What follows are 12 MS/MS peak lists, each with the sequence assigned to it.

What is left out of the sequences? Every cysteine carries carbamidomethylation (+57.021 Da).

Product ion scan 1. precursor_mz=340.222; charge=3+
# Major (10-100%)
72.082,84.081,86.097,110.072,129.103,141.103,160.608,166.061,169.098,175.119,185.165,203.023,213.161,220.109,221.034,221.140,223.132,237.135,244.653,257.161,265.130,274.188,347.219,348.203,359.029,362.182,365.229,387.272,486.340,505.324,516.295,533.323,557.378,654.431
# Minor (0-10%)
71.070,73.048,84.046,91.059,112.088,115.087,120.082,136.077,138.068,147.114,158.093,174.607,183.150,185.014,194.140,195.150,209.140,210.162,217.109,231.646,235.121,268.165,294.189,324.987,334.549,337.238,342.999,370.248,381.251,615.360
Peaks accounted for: {"y1+": 175.119, "y2+": 274.188, "y3+": 387.272, "y3++": 194.140, "y4+": 486.340, "y5+": 557.378, "y6+": 654.431, "b3+": 365.229, "b4++": 231.646, "b5+": 533.323, "y1-NH3+": 158.093, "y2-NH3+": 257.161, "y3-NH3+": 370.248, "b2-H2O+": 210.162, "b3-H2O+": 347.219, "b3-NH3+": 348.203, "b3-NH3++": 174.607, "b4-NH3++": 223.132, "b5-NH3+": 516.295, "b6-NH3+": 615.360, "a3+": 337.238, "a5+": 505.324, "precursor-NH3+++": 334.549, "int. PA-CO": 141.103, "int. PA": 169.098, "int. VI-CO": 185.165, "int. VH-CO": 209.140, "int. VI": 213.161, "int. HP": 235.121, "int. VH": 237.135, "int. PAV": 268.165, "int. PAVI": 381.251, "Imm-V": 72.082, "Imm-K-NH3": 84.081, "Imm-L/I": 86.097, "Imm-H": 110.072, "Imm-R-NH3": 112.088}
Call: KVHPAVIVR
Est. probability: 0.99
Cleavages seen: 6 of 8

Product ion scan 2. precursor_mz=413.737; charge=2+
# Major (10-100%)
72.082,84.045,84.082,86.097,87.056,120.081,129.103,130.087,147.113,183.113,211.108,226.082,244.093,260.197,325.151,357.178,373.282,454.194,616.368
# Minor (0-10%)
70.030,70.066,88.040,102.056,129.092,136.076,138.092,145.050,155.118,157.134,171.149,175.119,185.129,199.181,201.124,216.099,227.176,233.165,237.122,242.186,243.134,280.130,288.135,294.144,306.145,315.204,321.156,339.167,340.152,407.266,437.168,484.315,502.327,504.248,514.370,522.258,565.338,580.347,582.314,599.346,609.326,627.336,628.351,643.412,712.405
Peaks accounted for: {"y1+": 147.113, "y2+": 260.197, "y3+": 373.282, "y4+": 502.327, "y5+": 616.368, "b2+": 211.108, "b3+": 325.151, "b4+": 454.194, "y1-H2O+": 129.103, "y1-NH3+": 130.087, "y2-H2O+": 242.186, "y4-H2O+": 484.315, "y5-NH3+": 599.346, "b4-NH3+": 437.168, "a1+": 84.045, "a2+": 183.113, "int. LL-CO": 199.181, "int. NE-CO": 216.099, "int. NE-H2O": 226.082, "int. LL": 227.176, "int. EL": 243.134, "int. NE": 244.093, "int. NEL-H2O": 339.167, "int. NEL": 357.178, "Imm-V": 72.082, "Imm-K-NH3": 84.082, "Imm-L/I": 86.097, "Imm-N": 87.056, "Imm-E": 102.056}
Call: (-17.03)-QVNELLK
Est. probability: 0.99
Cleavages seen: 5 of 6

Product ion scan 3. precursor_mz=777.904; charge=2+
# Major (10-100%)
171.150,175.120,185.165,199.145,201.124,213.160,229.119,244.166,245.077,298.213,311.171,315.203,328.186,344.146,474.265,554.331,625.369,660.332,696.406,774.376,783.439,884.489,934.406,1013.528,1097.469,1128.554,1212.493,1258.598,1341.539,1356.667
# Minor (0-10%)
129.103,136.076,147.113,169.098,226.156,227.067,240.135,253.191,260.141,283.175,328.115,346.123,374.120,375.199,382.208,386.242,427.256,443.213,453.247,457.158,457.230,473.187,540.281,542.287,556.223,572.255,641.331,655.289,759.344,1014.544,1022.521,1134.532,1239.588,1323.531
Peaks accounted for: {"y1+": 147.113, "y2+": 244.166, "y3+": 315.203, "y4+": 386.242, "y6+": 554.331, "y7+": 625.369, "y8+": 696.406, "y9+": 783.439, "y10+": 884.489, "y11+": 1013.528, "y12+": 1128.554, "y14+": 1356.667, "b2+": 199.145, "b3+": 298.213, "b4+": 427.256, "b5+": 542.287, "y1-H2O+": 129.103, "y2-H2O+": 226.156, "y13-H2O+": 1239.588, "a2+": 171.150, "int. AP": 169.098, "int. VE-CO": 201.124, "int. ED-H2O": 227.067, "int. VE": 229.119, "int. AAP": 240.135, "int. ED": 245.077, "int. AAPA": 311.171, "int. DET-H2O": 328.115, "int. VVE": 328.186, "int. VED": 344.146, "int. DET": 346.123, "int. EDE": 374.120, "int. VVED": 443.213, "int. VEDE": 473.187}
Call: VVVEDETSAAPAAAPK
Est. probability: 0.99
Cleavages seen: 13 of 15

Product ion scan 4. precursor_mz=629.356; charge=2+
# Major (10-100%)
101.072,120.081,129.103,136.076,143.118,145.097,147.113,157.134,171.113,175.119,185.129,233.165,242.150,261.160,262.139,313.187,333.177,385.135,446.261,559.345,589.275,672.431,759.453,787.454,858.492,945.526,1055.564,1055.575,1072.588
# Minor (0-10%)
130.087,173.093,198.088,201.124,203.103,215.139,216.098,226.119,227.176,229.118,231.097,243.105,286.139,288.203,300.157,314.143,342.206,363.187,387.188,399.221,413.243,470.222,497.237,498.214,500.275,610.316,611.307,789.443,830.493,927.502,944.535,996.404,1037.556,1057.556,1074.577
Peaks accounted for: {"y1+": 147.113, "y2+": 262.139, "y3+": 333.177, "y4+": 446.261, "y5+": 559.345, "y6+": 672.431, "y7+": 787.454, "y8+": 858.492, "y9+": 945.526, "b2+": 185.129, "b3+": 313.187, "y1-H2O+": 129.103, "y1-NH3+": 130.087, "y10-H2O+": 1055.575, "a2+": 157.134, "int. QS-H2O": 198.088, "int. DL-CO": 201.124, "int. QS": 216.098, "int. LI": 227.176, "int. DL": 229.118, "int. IQ": 242.150, "int. ADL": 300.157, "int. SADL": 387.188, "int. ADLI": 413.243, "Imm-Q": 101.072}
Call: AIQSADLILADK
Est. probability: 0.99
Cleavages seen: 10 of 11

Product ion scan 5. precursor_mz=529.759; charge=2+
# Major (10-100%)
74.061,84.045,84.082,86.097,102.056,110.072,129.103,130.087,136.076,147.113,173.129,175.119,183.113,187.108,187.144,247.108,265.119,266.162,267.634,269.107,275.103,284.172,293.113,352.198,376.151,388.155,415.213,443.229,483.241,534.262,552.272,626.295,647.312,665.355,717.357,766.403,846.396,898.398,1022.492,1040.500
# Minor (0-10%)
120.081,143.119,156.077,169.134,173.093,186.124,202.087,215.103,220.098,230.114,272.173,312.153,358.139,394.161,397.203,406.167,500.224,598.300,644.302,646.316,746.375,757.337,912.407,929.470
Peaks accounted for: {"y1+": 147.113, "y2+": 284.172, "y3+": 415.213, "y4+": 552.272, "y5+": 665.355, "y6+": 766.403, "y7+": 929.470, "b2+": 293.113, "b3+": 394.161, "b5+": 644.302, "b7+": 912.407, "y1-H2O+": 129.103, "y1-NH3+": 130.087, "y2-H2O+": 266.162, "y3-H2O+": 397.203, "y4-H2O+": 534.262, "b2-H2O+": 275.103, "b3-H2O+": 376.151, "b5-H2O+": 626.295, "b6-H2O+": 757.337, "a1+": 102.056, "a2+": 265.119, "int. HM": 269.107, "int. TIH": 352.198, "int. HMH": 406.167, "int. TIHM": 483.241, "Imm-T": 74.061, "Imm-E-H2O": 84.045, "Imm-K-NH3": 84.082, "Imm-L/I": 86.097, "Imm-H": 110.072, "Imm-Y": 136.076}
Call: EYTIHMHK
Est. probability: 0.99
Cleavages seen: 7 of 7

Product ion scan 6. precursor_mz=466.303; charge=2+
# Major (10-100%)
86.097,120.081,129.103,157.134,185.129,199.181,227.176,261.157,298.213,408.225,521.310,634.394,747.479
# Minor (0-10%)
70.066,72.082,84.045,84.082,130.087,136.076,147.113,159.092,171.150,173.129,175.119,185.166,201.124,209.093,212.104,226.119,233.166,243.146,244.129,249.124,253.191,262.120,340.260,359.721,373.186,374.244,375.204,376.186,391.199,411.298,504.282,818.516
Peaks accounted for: {"y1+": 147.113, "y2+": 261.157, "y3+": 408.225, "y4+": 521.310, "y5+": 634.394, "y6+": 747.479, "y6++": 374.244, "y7+": 818.516, "b2+": 185.129, "b3+": 298.213, "b4+": 411.298, "y1-H2O+": 129.103, "y1-NH3+": 130.087, "y2-H2O+": 243.146, "y2-NH3+": 244.129, "y3-NH3+": 391.199, "y4-NH3+": 504.282, "a2+": 157.134, "int. LI-CO": 199.181, "int. LI": 227.176, "int. FN": 262.120, "int. LIL": 340.260, "int. LFN": 375.204, "Imm-K-NH3": 84.082, "Imm-L/I": 86.097, "Imm-F": 120.081}
Call: LALILFNK
Est. probability: 0.99
Cleavages seen: 7 of 7

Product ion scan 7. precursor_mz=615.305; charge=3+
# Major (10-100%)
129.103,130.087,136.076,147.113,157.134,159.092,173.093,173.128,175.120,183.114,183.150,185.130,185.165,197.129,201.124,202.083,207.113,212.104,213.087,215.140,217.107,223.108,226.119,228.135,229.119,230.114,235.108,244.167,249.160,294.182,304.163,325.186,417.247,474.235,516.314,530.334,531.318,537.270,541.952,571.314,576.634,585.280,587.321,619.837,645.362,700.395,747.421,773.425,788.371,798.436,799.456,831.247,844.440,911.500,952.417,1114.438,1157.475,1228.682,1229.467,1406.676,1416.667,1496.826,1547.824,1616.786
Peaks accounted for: {"y1+": 175.120, "y2+": 304.163, "y3+": 417.247, "y4+": 530.334, "y5+": 645.362, "y6+": 773.425, "y7+": 844.440, "b6+": 788.371, "Imm-Y": 136.076, "Imm-W": 159.092}
Call: YPQWVNPDAQDLLER
Est. probability: 0.99
Cleavages seen: 8 of 14

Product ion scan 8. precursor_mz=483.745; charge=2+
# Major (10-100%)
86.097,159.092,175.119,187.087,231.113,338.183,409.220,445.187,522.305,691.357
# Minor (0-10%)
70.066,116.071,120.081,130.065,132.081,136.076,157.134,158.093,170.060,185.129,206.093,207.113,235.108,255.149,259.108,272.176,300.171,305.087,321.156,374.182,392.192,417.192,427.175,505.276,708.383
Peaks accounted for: {"y1+": 175.119, "y2+": 338.183, "y3+": 409.220, "y4+": 522.305, "y5+": 708.383, "b2+": 259.108, "b3+": 445.187, "y1-NH3+": 158.093, "y2-NH3+": 321.156, "y3-NH3+": 392.192, "y4-NH3+": 505.276, "y5-NH3+": 691.357, "b3-H2O+": 427.175, "a2+": 231.113, "a3+": 417.192, "int. LA-CO": 157.134, "int. LA": 185.129, "int. AY-CO": 207.113, "int. AY": 235.108, "int. WL-CO": 272.176, "int. WL": 300.171, "Imm-L/I": 86.097, "Imm-F": 120.081, "Imm-Y": 136.076, "Imm-W": 159.092}
Call: (-17.03)-QFWLAYR
Est. probability: 0.99
Cleavages seen: 5 of 6

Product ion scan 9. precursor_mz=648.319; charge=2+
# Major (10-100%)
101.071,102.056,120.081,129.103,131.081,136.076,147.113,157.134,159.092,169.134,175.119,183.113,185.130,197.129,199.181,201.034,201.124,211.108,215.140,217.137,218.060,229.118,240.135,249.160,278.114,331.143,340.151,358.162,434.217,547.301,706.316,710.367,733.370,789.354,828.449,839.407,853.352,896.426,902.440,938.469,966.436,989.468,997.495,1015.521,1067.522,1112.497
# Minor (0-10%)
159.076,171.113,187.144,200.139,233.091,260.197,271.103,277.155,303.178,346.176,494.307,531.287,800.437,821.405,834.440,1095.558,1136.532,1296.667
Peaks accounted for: {"y1+": 175.119, "y2+": 303.178, "y3+": 434.217, "y4+": 547.301, "y5+": 710.367, "y6+": 839.407, "y7+": 938.469, "y8+": 1067.522, "b2+": 229.118, "b3+": 358.162, "y6-H2O+": 821.405, "b2-H2O+": 211.108, "b3-H2O+": 340.151, "a1+": 102.056, "a2+": 201.124, "Imm-Q": 101.071, "Imm-Y": 136.076}
Call: EVEVEYLMQR
Est. probability: 0.99
Cleavages seen: 8 of 9

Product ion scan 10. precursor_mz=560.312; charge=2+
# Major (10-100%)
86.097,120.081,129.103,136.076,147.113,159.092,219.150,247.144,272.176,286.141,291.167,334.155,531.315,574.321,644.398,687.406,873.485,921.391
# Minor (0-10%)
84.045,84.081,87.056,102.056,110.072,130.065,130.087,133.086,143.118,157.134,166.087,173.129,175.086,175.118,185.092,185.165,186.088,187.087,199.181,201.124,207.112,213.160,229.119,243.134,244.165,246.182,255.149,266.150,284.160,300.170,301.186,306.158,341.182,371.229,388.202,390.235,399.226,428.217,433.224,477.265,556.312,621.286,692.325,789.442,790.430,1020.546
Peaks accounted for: {"y1+": 147.113, "y3+": 291.167, "y4+": 390.235, "y5+": 477.265, "y6+": 574.321, "y7+": 687.406, "y8+": 873.485, "y9+": 1020.546, "b2+": 247.144, "b3+": 433.224, "y1-H2O+": 129.103, "y1-NH3+": 130.087, "y6-H2O+": 556.312, "a2+": 219.150, "int. PS": 185.092, "int. PSV-H2O": 266.150, "int. WL-CO": 272.176, "int. PSV": 284.160, "int. WL": 300.170, "int. FW-CO": 306.158, "int. FW": 334.155, "int. PSVG": 341.182, "int. PSVGS": 428.217, "Imm-K-NH3": 84.081, "Imm-L/I": 86.097, "Imm-F": 120.081, "Imm-W": 159.092}
Call: VFWLPSVGSK
Est. probability: 0.99
Cleavages seen: 8 of 9

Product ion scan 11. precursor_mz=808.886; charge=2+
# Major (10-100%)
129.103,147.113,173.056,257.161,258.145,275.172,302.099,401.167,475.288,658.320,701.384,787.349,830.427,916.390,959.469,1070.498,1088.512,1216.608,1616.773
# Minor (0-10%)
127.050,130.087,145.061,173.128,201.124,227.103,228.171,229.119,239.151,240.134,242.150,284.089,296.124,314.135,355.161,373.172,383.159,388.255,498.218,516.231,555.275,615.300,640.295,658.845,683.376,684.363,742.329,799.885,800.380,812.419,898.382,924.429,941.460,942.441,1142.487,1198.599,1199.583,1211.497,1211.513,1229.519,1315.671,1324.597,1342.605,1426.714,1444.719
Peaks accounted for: {"y1+": 147.113, "y2+": 275.172, "y3+": 388.255, "y4+": 475.288, "y6+": 701.384, "y7+": 830.427, "y8+": 959.469, "y9+": 1088.512, "y10+": 1216.608, "y11+": 1315.671, "y12+": 1444.719, "b2+": 173.056, "b3+": 302.099, "b4+": 401.167, "b7+": 787.349, "b8+": 916.390, "b10+": 1142.487, "b11+": 1229.519, "b12+": 1342.605, "y1-H2O+": 129.103, "y1-NH3+": 130.087, "y2-H2O+": 257.161, "y2-NH3+": 258.145, "y6-H2O+": 683.376, "y6-NH3+": 684.363, "y7-H2O+": 812.419, "y8-H2O+": 941.460, "y8-NH3+": 942.441, "y9-H2O+": 1070.498, "y10-H2O+": 1198.599, "y10-NH3+": 1199.583, "y12-H2O+": 1426.714, "b3-H2O+": 284.089, "b4-H2O+": 383.159, "b6-H2O+": 640.295, "b8-H2O+": 898.382, "b9-H2O++": 498.218, "b11-H2O+": 1211.513, "b12-H2O+": 1324.597, "a2+": 145.061, "a4+": 373.172, "precursor-H2O++": 799.885, "precursor-NH3++": 800.380, "precursor+": 1616.773, "int. SI-CO": 173.128, "int. SI": 201.124, "int. EP": 227.103, "int. VK": 228.171, "int. EV": 229.119, "int. IQ": 242.150, "int. PES-H2O": 296.124, "int. PES": 314.135, "int. KEEE": 516.231, "int. PESIQ": 555.275}
Call: GDEVKEEEPESIQK
Est. probability: 0.99
Cleavages seen: 11 of 13

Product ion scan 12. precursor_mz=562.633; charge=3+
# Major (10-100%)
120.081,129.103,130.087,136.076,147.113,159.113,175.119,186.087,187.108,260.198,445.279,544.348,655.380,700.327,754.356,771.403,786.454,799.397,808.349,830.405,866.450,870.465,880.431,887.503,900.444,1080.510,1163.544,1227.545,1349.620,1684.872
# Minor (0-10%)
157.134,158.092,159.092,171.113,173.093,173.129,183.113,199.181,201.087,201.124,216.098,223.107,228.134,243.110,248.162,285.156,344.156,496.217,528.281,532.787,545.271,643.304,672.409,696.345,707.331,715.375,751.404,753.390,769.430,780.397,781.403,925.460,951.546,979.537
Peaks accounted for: {"y1+": 147.113, "y2+": 260.198, "y4+": 445.279, "y5+": 544.348, "y6+": 672.409, "y7+": 786.454, "y8+": 887.503, "b6+": 528.281, "b7+": 643.304, "b8+": 700.327, "b9+": 799.397, "b10+": 900.444, "y1-H2O+": 129.103, "y1-NH3+": 130.087, "y6-NH3+": 655.380, "y7-NH3+": 769.430, "y8-NH3+": 870.465, "a9+": 771.403, "int. QVG": 285.156, "int. TNQ": 344.156}
Call: KGPSSADGVTNQVGQLK
Est. probability: 0.99
Cleavages seen: 10 of 16

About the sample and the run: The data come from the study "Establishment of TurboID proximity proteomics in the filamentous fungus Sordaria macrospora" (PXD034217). The sample derives from Sordaria macrospora. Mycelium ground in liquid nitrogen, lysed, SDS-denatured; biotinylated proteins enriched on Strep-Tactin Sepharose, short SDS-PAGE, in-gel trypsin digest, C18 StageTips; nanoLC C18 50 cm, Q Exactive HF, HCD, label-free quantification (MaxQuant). Digest: trypsin. Spectra were acquired on Q Exactive HF. Fragments with a clear isotope pattern were recalculated as singly charged ions.